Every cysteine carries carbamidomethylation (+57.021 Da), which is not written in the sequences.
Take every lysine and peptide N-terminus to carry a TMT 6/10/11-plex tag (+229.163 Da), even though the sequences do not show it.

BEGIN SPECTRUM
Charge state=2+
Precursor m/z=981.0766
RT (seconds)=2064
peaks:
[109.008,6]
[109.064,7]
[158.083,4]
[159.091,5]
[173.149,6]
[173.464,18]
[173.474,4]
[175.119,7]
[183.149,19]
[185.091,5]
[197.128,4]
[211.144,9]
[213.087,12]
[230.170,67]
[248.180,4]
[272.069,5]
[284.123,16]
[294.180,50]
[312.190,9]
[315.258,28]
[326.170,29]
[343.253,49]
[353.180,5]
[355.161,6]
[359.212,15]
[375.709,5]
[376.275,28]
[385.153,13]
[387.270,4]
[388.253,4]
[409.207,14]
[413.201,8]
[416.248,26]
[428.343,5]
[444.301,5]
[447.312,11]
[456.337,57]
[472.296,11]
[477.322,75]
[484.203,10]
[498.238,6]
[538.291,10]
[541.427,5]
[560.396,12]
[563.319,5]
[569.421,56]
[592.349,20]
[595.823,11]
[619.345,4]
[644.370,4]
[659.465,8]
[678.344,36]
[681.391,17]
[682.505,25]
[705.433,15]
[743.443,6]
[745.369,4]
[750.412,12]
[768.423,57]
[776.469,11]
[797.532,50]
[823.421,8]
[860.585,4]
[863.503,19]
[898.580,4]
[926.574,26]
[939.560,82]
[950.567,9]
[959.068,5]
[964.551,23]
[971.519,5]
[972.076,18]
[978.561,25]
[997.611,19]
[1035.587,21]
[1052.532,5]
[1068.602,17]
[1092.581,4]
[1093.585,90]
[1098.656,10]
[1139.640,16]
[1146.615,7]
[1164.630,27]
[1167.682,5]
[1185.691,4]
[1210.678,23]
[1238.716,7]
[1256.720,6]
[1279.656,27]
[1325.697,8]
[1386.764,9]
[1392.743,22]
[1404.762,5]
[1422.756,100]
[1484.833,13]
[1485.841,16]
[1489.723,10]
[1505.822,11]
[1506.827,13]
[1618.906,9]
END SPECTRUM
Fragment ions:
  376.28 y1 +K
  477.32 y2 +T
  592.35 y3 +D
  705.43 y4 +L
  776.47 y5 +A
  863.50 y6 +S
  964.55 y7 +T
  1035.59 y8 +A
  1164.63 y9 +E
  1279.66 y10 +D
  1392.74 y11 +L
  1505.82 y12 +L
  1618.91 y13 +L
  343.25 b1 +I
  456.34 b2 +L
  569.42 b3 +L
  682.51 b4 +L
  797.53 b5 +D
  926.57 b6 +E
  997.61 b7 +A
  1098.66 b8 +T
  1185.69 b9 +S
  1256.72 b10 +A
  1484.83 b12 +LD
  1146.62 y9-18
  1167.68 b9-18
  1238.72 b10-18
  315.26 a1
  428.34 a2
  541.43 a3
  898.58 a6
  972.08 prec-18^2
  230.17 intact tag
  1485.84 b12 isotope
  1506.83 y12 isotope
ID: ILLLDEATSALDTK
Confidence in the match: 99%
Other contenders: none
PTMs: only the fixed ones; Formula: C82[13C]8H155N17[15N]2O28; Theoretical neutral mass: 1960.1498 Da; Precursor mass error: -5.7 ppm; Intensity explained: 45%; Bond coverage: 13 of 13; Organism: Chaetomium thermophilum; Neutral mass: 1960.139 Da; Order taken from the database: none

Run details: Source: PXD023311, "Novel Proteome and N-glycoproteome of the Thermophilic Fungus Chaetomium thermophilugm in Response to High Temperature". In terms of species, the sample is from Thermochaetoides thermophila. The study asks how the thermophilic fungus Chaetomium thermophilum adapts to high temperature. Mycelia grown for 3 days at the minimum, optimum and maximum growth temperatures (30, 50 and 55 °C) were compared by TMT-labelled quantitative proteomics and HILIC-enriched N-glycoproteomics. Conditions of this sample: strain: CGMCC 3.17990; material: mycelium; medium: CCM medium; time: 3 days growth; temperature: 30, 50 and 55 °C mixed in one TMT set; fraction: 2. Enzymatic digestion was performed using trypsin. Acquired on Q Exactive Plus with HCD.